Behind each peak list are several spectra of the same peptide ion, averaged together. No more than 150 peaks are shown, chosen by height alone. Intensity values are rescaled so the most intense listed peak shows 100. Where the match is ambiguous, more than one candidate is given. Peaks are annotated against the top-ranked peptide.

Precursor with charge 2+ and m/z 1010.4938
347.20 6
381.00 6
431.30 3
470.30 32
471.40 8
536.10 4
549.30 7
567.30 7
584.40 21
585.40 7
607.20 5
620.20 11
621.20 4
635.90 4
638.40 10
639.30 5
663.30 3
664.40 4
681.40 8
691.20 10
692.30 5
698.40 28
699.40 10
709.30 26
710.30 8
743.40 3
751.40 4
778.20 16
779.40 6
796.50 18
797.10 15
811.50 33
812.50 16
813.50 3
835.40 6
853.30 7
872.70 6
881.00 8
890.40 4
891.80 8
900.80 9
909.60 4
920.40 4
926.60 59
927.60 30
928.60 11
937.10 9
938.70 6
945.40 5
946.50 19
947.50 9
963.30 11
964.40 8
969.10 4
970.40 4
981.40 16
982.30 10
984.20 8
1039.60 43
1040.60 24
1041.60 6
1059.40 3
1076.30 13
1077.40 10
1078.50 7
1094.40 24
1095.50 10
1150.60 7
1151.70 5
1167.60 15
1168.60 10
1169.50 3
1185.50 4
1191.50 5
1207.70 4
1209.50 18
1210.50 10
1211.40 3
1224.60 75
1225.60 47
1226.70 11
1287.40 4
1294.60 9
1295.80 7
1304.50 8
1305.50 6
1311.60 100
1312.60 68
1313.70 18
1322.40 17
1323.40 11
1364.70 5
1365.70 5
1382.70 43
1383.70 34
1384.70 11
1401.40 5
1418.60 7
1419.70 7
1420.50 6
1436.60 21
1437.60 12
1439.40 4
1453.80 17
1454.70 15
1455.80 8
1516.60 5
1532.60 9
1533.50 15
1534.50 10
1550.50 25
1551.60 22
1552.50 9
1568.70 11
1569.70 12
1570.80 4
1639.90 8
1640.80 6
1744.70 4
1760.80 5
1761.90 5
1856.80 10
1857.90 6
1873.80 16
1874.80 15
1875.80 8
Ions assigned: {"470.30": "y(4)", "584.40": "y(5)", "698.40": "y(6)", "811.50": "y(7)", "926.60": "y(8)", "1039.60": "y(9)", "1167.60": "y(10)", "1224.60": "y(11)", "1311.60": "y(12)", "1382.70": "y(13)", "1453.80": "y(14)", "1568.70": "y(15)", "1639.90": "y(16)", "381.00": "b(3)", "709.30": "b(7)", "853.30": "b(9)", "981.40": "b(10)", "1094.40": "b(11)", "1209.50": "b(12)", "1436.60": "b(14)", "1550.50": "b(15)", "1760.80": "b(17)", "1873.80": "b(18)", "681.40": "y(6)-NH3", "1150.60": "y(10)-NH3", "1207.70": "y(11)-NH3", "1364.70": "y(13)-H2O", "549.30": "b(5)-H2O", "620.20": "b(6)-H2O", "691.20": "b(7)-H2O", "778.20": "b(8)-H2O", "835.40": "b(9)-H2O", "963.30": "b(10)-H2O", "1191.50": "b(12)-H2O", "1304.50": "b(13)-H2O", "1418.60": "b(14)-H2O", "1532.60": "b(15)-H2O", "1856.80": "b(18)-NH3", "1294.60": "a(13) or y(12)-NH3", "471.40": "y(4) iso1", "585.40": "y(5) iso1", "692.30": "b(7)-H2O iso1", "699.40": "y(6) iso1", "710.30": "b(7) iso1", "812.50": "y(7) iso1", "927.60": "y(8) iso1", "964.40": "b(10)-H2O iso1", "982.30": "b(10) iso1", "1040.60": "y(9) iso1", "1095.50": "b(11) iso1", "1151.70": "y(10)-NH3 iso1", "1168.60": "y(10) iso1", "1210.50": "b(12) iso1", "1225.60": "y(11) iso1", "1312.60": "y(12) iso1", "1383.70": "y(13) iso1", "1437.60": "b(14) iso1", "1454.70": "y(14) iso1", "1551.60": "b(15) iso1", "1569.70": "y(15) iso1", "1640.80": "y(16) iso1", "1761.90": "b(17) iso1", "1857.90": "b(18)-NH3 iso1", "1874.80": "b(18) iso1"}
Proposed peptide: GYC[Carbamidomethyl]ADAASGQLDLNNPLIK
Posterior probability: 99%
Modified residues: carbamidomethylation on C3
Backbone bonds with an ion: 15 of 18
Protein's organism: Escherichia coli
Residues the ladder does not order: G1-C3, P16-L17

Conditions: Source species: Escherichia coli. Fragmentation method: CID. Low-resolution MS/MS; allow 0.5 m/z on fragment masses.